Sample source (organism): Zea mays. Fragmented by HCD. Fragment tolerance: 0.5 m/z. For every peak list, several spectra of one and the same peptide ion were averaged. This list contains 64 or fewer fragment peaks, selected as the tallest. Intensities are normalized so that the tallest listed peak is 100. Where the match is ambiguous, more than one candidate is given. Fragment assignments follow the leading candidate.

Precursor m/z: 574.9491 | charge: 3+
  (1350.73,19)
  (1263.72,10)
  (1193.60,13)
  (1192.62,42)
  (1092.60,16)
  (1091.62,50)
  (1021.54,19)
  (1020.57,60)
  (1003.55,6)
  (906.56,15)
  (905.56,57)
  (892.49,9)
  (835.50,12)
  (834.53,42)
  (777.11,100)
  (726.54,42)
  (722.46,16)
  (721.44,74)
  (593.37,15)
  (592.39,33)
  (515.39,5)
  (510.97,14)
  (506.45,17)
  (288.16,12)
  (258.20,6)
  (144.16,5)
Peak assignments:
- y8^2, 510.97
- y4, 592.39
- y4 iso1, 593.37
- y5, 721.44
- y5 iso1, 722.46
- y13^2, 726.54
- y14^2, 777.11
- y6, 834.53
- y6 iso1, 835.50
- y7, 905.56
- y7 iso1, 906.56
- y8-NH3, 1003.55
- y8, 1020.57
- y8 iso1, 1021.54
- y9, 1091.62
- y9 iso1, 1092.60
- y10, 1192.62
- y10 iso1, 1193.60
- y11, 1263.72
- y12, 1350.73
Match: AVTTSATADAIEEC(cam)RK, very high
Formula: C69H119N21O28S | Monoisotopic mass: 1721.8254 Da | Bonds covered: 11 of 15